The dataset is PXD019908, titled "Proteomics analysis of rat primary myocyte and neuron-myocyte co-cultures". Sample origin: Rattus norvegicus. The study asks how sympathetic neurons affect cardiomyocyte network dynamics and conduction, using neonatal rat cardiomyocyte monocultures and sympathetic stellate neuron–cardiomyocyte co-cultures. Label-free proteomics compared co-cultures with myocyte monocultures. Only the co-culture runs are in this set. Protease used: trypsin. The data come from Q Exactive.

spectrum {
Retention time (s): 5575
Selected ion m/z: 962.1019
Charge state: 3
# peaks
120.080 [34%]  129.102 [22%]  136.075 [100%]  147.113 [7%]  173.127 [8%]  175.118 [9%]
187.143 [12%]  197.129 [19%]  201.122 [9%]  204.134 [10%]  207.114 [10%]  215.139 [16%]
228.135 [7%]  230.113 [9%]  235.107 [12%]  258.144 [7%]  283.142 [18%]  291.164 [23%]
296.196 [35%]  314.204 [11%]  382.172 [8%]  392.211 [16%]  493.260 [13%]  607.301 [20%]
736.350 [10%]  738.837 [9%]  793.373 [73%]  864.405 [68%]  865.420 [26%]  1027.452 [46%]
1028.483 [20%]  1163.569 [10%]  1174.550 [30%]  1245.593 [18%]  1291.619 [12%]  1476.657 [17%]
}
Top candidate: LTVLNMMKDDEGEYAFYAGENTTSGK
Confidence: near certain
Calculated monoisotopic mass: 2883.2943 Da
Matched intensity: 86%
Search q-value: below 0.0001
Source protein: Titin (Ttn, A0A8I5ZUN3)
Species: Rattus norvegicus
Labelled peaks:
ion	m/z
imm Y	136.075
y8	793.373
y9	864.405
y10	1027.452
b3-H2O	296.196
imm F	120.080
y11	1174.550
y3	291.164
y1-H2O	129.102
y6	607.301
b2-H2O	197.129
y12	1245.593
b13	1476.657
b2	215.139
y4	392.211
y5	493.260
internal-YA	235.107
a2	187.143
b3	314.204
internal-YA-CO	207.114
y7	736.350
y2	204.134
internal-TV	201.122
b13^2	738.837
internal-TV-CO	173.127
internal-YAF	382.172
internal-LN	228.135
y1	147.113